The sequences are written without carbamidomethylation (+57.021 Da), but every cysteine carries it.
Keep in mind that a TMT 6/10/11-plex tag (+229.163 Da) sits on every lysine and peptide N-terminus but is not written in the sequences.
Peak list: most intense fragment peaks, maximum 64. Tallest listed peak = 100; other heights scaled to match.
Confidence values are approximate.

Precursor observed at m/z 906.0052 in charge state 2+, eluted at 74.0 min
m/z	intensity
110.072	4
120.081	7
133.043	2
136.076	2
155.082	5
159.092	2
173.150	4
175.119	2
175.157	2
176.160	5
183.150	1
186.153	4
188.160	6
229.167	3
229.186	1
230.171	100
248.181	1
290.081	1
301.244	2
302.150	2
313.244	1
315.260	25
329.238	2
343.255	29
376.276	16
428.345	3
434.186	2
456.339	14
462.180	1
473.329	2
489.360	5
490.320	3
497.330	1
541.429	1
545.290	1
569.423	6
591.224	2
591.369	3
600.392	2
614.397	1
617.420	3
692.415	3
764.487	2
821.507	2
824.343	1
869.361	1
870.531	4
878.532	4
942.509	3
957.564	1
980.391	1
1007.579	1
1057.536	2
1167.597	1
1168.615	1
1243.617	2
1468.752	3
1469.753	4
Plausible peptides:
1) IPGFCEGGFQIK	99%
Modified residues: only the fixed ones | Calculated monoisotopic mass: 1809.9853 Da | Precursor mass error: +5.8 ppm | Explained intensity: 67% | Backbone bonds with an ion: 10 of 11 | Protein match: Serine incorporator 3 (Serinc3, Q9QZI9) | Location: 68-79 | Residues the ladder does not order: P2-G3
Peak annotations:
- y1, 376.276
- y2, 489.360
- y3, 617.420
- y4, 764.487
- y5, 821.507
- y6, 878.532
- y7, 1007.579
- y8, 1167.597
- y11, 1468.752
- b1, 343.255
- b3, 497.330
- y3-NH3, 600.392
- a1, 315.260
- int. PGF, 302.150
- int. PGFC, 462.180
- int. PGFCE, 591.224
- imm. F, 120.081
- imm. C(cam), 133.043
- whole tag, 230.171
- y11 M+1, 1469.753
Probably mixed in: LIIWDSYTTNK, charge 2, m/z 906.53; its peaks: b2 456.339, y2 490.320, b3 569.423, y3 591.369, y4 692.415, b5 870.531, y6 942.509, b6 957.564, y7 1057.536, y8 1243.617

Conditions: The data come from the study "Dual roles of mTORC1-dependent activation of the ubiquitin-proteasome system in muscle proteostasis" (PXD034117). Sampled organism(s): Mus musculus. Experimental condition: material: skeletal muscle. The digest was prepared with trypsin. Data were collected on Q Exactive HF.